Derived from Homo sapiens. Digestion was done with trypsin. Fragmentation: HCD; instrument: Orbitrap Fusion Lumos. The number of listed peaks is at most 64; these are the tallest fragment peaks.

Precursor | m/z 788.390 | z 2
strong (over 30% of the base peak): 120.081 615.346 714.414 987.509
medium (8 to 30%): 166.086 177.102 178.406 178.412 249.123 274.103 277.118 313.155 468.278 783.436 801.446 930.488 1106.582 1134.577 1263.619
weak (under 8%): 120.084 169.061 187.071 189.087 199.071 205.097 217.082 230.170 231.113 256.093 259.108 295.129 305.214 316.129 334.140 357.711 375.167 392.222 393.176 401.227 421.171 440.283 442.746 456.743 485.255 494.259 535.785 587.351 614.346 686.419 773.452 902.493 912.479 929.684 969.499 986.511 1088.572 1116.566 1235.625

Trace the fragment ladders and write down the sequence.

A neutral mass of 1574.765 Da follows from the precursor at m/z 788.390 with charge 2+.

Start at 1.007 (a proton) and follow the b series from the N-terminus:
b1 468.278: +467.271 = Y with the terminal +304.21
b2 615.346: +147.068 = F
b3 714.414: +99.068 = V
b4 801.446: +87.032 = S
b5 930.488: +129.042 = E
b6 987.509: +57.021 = G
b7 1134.577: +147.068 = F
b8 1263.619: +129.042 = E
From the end of the b ladder to the whole peptide (MH+, less water): 294.14 = possibly F + F

These steps get as far as (+304.21)-YFVSEGFE[294.14 Da], leaving the gaps open.

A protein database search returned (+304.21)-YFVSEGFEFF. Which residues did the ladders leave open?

294.14 = FF (calculated 294.137)
Whole peptide: calculated 1574.762 Da, measured 1574.765.

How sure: 99%
Peak labels: 120.081: imm F | 166.086: y1 | 169.061: internal EG-H2O | 177.102: internal GF-CO | 187.071: internal EG | 189.087: internal SE-CO | 199.071: internal SE-H2O | 205.097: internal GF | 217.082: internal SE | 249.123: internal FE-CO | 256.093: internal SEG-H2O | 259.108: internal FE-H2O | 274.103: internal SEG | 277.118: internal FE | 305.214: tag ion | 313.155: y2 | 316.129: internal EGF-H2O | 334.140: internal EGF | 421.171: internal SEGF | 440.283: a1 | 468.278: b1 | 587.351: a2 | 615.346: b2 | 686.419: a3 | 714.414: b3 | 773.452: a4 | 783.436: b4-H2O | 801.446: b4 | 902.493: a5 | 912.479: b5-H2O | 930.488: b5 | 969.499: b6-H2O | 987.509: b6 | 1106.582: a7 | 1116.566: b7-H2O | 1134.577: b7 | 1235.625: a8 | 1263.619: b8